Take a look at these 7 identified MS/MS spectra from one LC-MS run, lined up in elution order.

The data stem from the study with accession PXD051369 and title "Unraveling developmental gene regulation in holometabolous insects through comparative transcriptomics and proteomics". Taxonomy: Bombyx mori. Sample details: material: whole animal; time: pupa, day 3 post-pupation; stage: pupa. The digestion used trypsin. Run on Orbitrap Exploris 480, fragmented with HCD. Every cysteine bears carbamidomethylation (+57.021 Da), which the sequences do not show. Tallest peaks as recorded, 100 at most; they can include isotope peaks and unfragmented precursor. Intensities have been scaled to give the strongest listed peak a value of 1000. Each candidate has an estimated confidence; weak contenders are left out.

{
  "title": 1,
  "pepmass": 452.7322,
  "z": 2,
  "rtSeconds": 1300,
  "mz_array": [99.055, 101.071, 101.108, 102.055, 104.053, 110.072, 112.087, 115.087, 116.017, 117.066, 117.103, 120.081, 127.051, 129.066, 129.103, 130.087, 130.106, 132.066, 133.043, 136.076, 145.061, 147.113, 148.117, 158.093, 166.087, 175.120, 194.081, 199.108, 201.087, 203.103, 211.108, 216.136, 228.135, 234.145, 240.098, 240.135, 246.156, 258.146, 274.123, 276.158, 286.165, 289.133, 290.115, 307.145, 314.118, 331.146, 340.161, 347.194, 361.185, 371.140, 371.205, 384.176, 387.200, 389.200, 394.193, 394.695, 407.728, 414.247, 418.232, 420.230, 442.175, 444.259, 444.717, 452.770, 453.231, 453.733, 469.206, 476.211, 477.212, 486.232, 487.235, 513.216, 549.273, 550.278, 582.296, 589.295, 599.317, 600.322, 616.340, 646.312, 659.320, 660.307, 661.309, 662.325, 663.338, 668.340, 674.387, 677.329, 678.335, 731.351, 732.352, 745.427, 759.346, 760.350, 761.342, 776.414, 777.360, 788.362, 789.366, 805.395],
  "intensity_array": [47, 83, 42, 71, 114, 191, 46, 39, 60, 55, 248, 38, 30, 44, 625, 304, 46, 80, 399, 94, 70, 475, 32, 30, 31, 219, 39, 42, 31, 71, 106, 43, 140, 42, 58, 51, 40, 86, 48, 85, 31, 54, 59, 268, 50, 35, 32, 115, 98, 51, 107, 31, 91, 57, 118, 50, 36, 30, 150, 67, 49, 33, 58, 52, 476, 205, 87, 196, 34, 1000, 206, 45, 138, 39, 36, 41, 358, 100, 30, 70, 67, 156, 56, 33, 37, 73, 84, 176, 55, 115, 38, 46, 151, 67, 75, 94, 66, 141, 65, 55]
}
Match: VQQMAAEK (confident)
Matched intensity: 34%; Species: Bombyx mori; Observed mass: 903.450 Da; Residues whose order the peaks leave open: none
Identified fragments:
129.10 y1-18
147.11 y1
130.09 y1-17
677.33 y6
660.31 y6-17
418.23 y4
788.36 y7-17
228.14 b2
549.27 y5
394.19 y7-18^2
347.19 y3
104.05 Imm-M
211.11 b2-17
258.15 y2-18
276.16 y2
101.07 Imm-Q
102.06 Imm-E
659.32 y6-18
789.37 y7-17 13C
661.31 y6-17 13C
678.34 y6 13C
805.40 y7
394.70 y7-18^2 13C
274.12 int MAA
130.11 y1-18 13C
101.11 Imm-K
550.28 y5 13C
331.15 int QMA
148.12 y1 13C

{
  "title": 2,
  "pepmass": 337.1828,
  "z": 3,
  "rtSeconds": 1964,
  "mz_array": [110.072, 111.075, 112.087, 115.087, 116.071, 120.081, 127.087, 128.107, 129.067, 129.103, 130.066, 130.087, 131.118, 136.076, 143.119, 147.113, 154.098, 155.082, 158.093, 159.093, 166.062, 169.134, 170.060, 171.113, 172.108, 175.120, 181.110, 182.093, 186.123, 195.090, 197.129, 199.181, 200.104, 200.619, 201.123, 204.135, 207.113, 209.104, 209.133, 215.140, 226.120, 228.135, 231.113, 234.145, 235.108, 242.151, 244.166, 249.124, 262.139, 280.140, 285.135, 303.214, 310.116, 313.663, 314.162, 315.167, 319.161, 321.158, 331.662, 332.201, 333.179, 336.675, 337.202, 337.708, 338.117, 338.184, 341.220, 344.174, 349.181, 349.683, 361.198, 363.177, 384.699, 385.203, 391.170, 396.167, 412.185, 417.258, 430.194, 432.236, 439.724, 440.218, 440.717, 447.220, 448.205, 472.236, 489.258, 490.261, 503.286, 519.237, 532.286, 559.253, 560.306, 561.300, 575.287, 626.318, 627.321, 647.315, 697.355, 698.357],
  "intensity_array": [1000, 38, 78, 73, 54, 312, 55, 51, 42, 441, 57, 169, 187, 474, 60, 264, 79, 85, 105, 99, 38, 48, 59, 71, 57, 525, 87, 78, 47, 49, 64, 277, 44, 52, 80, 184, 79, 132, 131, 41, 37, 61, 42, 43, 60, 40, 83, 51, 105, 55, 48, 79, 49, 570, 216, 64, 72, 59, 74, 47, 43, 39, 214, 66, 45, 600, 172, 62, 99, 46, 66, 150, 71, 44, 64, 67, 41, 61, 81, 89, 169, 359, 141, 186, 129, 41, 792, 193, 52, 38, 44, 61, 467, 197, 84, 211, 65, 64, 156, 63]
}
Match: LQAAHGAWR (confident)
Matched intensity: 39%; Observed mass: 1008.527 Da; Residues whose order the peaks leave open: L1-Q2
Identified fragments:
110.07 Imm-H
489.26 y4
313.66 y5^2
175.12 y1
440.22 y8-17^2
314.16 y5^2 13C
626.32 y5
490.26 y4 13C
697.36 y6
440.72 y8-17^2 13C
158.09 y1-17
159.09 Imm-W
349.18 y6^2
432.24 y3
112.09 Imm-R-17
384.70 y7^2
361.20 y2
627.32 y5 13C
698.36 y6 13C
344.17 y2-17
280.14 int AAH
349.68 y6^2 13C
385.20 y7^2 13C
472.24 y4-17
242.15 b2
111.08 Imm-H 13C

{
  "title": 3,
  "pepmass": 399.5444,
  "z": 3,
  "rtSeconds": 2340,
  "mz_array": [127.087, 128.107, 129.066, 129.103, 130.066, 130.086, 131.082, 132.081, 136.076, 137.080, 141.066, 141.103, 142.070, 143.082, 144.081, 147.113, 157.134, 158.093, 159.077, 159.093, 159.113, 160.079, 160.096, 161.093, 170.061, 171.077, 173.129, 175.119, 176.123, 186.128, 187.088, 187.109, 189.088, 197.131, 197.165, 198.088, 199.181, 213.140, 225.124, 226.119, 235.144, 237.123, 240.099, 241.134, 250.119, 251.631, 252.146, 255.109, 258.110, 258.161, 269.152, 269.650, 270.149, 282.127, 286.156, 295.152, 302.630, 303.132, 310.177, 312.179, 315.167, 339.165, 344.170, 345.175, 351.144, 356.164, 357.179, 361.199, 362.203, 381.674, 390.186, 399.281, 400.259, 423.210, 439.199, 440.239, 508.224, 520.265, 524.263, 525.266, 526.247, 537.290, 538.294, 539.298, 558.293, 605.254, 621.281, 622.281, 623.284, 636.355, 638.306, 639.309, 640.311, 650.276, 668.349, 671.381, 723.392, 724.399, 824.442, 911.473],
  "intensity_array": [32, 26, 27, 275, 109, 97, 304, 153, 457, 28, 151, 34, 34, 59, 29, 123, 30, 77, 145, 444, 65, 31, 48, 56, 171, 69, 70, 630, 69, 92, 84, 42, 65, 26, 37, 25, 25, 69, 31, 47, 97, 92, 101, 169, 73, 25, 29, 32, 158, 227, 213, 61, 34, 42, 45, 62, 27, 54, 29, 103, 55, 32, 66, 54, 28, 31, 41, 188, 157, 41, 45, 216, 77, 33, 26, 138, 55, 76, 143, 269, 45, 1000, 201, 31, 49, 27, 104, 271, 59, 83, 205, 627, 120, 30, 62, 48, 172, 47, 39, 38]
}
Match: WVSTSVPQHR (confident)
Matched intensity: 34%; Observed mass: 1195.611 Da; Residues whose order the peaks leave open: W1-V2
Identified fragments:
537.29 y4
175.12 y1
159.09 Imm-W
258.16 a2
269.15 y4^2
538.29 y4 13C
723.39 y6
440.24 y3
312.18 y2
636.36 y5
158.09 y1-17
520.27 y4-17
176.12 y1 13C
295.15 y2-17
160.10 Imm-W 13C
724.40 y6 13C
286.16 b2
824.44 y7
911.47 y8
423.21 y3-17
539.30 y4 13C2

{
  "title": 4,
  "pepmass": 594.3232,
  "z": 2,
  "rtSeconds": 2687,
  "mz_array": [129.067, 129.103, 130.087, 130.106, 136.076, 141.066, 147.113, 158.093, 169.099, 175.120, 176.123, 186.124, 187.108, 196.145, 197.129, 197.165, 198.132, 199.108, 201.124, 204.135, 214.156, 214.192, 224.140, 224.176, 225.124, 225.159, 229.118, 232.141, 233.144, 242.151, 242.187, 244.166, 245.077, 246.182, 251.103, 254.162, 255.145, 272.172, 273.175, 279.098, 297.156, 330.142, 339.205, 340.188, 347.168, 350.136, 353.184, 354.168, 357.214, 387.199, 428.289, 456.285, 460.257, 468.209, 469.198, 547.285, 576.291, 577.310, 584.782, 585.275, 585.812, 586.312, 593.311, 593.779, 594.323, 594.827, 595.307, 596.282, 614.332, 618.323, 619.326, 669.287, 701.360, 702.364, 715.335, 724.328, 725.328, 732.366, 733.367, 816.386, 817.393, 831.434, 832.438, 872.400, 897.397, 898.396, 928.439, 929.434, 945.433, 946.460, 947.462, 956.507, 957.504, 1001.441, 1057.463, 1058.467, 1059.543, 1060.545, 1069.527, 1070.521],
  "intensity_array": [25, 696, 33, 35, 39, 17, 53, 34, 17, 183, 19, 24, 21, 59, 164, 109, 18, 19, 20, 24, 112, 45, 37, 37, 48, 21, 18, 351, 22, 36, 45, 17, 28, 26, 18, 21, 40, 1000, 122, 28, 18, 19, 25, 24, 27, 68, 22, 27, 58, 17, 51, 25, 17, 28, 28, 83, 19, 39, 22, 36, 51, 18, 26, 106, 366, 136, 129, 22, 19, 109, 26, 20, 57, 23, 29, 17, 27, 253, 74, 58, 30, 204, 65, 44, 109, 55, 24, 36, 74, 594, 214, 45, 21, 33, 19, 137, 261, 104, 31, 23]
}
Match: KIDVNASIDGR (confident)
Matched intensity: 46%; Species: Bombyx mori; Observed mass: 1186.632 Da; Residues whose order the peaks leave open: none
Identified fragments:
946.46 y9
594.32 precursor^2
232.14 y2
1059.54 y10
732.37 y7
947.46 y9 13C
831.43 y8
175.12 y1
594.83 precursor^2 13C
618.32 y6
1060.55 y10 13C
547.29 y5
733.37 y7 13C
832.44 y8 13C
357.21 b3
585.81 precursor-17^2
428.29 a4
242.19 b2
956.51 b9
214.19 a2
224.18 b2-18
929.43 y9-17
158.09 y1-17
715.34 y7-17
347.17 y3
619.33 y6 13C
339.21 b3-18
456.29 b4
340.19 b3-17
233.14 y2 13C
225.16 b2-17
957.50 b9 13C
176.12 y1 13C
330.14 y3-17
586.31 precursor-17^2 13C
460.26 y4

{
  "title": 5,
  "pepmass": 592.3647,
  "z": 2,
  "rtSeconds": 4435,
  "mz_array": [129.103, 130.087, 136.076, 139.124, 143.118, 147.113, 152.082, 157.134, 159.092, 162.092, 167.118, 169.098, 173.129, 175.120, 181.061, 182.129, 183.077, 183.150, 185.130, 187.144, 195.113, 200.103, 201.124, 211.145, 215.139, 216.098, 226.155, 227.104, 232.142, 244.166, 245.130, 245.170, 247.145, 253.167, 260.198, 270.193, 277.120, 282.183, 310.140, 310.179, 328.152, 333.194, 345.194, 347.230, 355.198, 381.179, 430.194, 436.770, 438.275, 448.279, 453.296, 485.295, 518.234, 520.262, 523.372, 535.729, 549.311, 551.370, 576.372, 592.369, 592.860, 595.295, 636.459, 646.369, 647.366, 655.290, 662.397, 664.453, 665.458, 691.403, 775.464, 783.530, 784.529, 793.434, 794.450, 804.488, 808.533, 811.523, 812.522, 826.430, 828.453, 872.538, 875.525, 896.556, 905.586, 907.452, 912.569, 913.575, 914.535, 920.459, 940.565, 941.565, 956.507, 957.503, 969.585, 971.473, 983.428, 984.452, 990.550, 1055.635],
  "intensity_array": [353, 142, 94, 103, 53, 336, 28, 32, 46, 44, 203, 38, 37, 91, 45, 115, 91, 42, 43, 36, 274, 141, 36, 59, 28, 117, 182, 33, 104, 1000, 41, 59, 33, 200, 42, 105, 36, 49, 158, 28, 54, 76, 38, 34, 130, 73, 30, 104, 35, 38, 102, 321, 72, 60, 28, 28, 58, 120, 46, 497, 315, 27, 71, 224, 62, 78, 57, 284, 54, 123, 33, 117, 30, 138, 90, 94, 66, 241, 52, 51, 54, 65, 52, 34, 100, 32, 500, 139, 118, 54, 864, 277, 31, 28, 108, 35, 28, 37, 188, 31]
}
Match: LRPALIFEPK (confident)
Matched intensity: 51%; Species: Bombyx mori; Observed mass: 1182.715 Da; Residues whose order the peaks leave open: L1-R2, P3-L5
Identified fragments:
244.17 y2
940.57 b8
912.57 a8
592.37 precursor^2
129.10 y1-18
147.11 y1
664.45 b6
941.57 b8 13C
811.52 b7
253.17 b2-17
226.16 y2-18
130.09 y1-17
913.58 a8 13C
355.20 y3-18
551.37 b5
914.54 y8
783.53 a7
270.19 b2
636.46 a6
245.17 y2 13C
665.46 b6 13C
812.52 b7 13C
282.18 int PAL
784.53 a7 13C
523.37 a5

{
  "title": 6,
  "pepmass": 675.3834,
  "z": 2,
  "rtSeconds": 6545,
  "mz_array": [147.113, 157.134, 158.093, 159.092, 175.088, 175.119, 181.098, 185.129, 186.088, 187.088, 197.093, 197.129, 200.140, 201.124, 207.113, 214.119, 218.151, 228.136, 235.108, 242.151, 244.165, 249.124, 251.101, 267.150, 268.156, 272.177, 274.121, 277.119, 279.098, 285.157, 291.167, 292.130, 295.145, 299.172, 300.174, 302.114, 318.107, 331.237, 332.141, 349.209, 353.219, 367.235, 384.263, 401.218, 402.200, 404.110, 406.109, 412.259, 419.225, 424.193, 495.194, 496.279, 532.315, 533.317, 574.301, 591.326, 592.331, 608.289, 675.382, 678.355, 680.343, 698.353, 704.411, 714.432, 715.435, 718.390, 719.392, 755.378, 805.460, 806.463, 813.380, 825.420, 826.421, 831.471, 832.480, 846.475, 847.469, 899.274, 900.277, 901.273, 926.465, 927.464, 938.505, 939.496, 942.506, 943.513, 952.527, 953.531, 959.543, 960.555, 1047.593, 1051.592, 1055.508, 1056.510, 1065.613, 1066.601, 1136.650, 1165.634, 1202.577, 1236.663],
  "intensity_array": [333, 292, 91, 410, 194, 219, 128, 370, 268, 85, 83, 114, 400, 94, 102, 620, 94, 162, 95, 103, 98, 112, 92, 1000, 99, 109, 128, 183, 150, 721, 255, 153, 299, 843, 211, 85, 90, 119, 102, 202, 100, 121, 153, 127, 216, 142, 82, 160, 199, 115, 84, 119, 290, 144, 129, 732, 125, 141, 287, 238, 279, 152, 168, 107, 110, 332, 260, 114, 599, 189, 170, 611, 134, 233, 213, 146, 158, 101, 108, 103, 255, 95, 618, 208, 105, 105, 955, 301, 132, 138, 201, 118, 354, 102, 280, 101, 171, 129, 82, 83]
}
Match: IANILFSMELAK (fairly confident)
Matched intensity: 29%; Observed mass: 1348.752 Da; Residues whose order the peaks leave open: M8-E9
Identified fragments:
299.17 b3
591.33 y5
938.51 y8
825.42 y7
200.14 y2-18
185.13 b2
147.11 y1
157.13 a2
675.38 precursor^2
678.36 y6
300.17 b3 13C
412.26 b4
384.26 a4
826.42 y7 13C
1165.63 y10
592.33 y5 13C
331.24 y3
1051.59 y9
201.12 y2-17
218.15 y2
495.19 int FSME
1236.66 y11
Probable second peptide in the scan: MNCMEYAYQLWLQGSK [z=3] - y3 291.17, y4 419.23, y6 718.39, y7 831.47

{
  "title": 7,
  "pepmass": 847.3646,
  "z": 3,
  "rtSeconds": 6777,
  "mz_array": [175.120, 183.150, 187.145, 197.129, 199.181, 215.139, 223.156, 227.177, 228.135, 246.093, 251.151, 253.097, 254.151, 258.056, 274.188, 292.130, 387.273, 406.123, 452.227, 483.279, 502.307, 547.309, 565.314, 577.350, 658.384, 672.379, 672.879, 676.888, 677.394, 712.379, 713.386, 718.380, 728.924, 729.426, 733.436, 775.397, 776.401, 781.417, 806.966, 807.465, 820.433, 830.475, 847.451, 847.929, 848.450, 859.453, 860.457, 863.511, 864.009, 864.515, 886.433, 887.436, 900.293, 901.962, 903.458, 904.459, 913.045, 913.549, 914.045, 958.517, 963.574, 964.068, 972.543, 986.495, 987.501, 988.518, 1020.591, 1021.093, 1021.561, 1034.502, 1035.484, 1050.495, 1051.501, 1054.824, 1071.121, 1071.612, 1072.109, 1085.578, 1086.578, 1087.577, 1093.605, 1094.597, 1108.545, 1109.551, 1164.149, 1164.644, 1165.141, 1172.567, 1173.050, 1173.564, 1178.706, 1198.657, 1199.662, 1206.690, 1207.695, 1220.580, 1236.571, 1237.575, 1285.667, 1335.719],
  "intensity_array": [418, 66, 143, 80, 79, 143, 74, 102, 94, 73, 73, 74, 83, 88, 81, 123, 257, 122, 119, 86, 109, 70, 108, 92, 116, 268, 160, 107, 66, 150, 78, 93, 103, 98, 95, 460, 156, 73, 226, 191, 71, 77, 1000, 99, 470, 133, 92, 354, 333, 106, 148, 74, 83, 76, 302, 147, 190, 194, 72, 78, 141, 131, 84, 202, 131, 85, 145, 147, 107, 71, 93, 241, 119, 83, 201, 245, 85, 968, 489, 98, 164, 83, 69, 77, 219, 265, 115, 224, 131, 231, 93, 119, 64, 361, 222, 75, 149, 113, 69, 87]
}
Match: MNCMEYAYQLWM(ox)QGSEDIVR (fairly confident) or MNCM(ox)EYAYQLWMQGSEDIVR (doubtful)
Positional isomers that this scan does not fully resolve.
Matched intensity: 22%; Species: Bombyx mori; Observed mass: 2539.072 Da; Residues whose order the peaks leave open: M1-N2, M4-L10, S15-E16
Identified fragments, taking the likeliest candidate:
775.40 y7
175.12 y1
903.46 y8
387.27 y3
1050.50 y9
986.50 y9-64
776.40 y7 13C
1236.57 y10
886.43 y8-17
904.46 y8 13C
987.50 y9-64 13C
406.12 b3
1051.50 y9 13C
452.23 y8^2
1237.58 y10 13C
502.31 y4
718.38 y6
274.19 y2
887.44 y8-17 13C
246.09 b2
1285.67 y11-64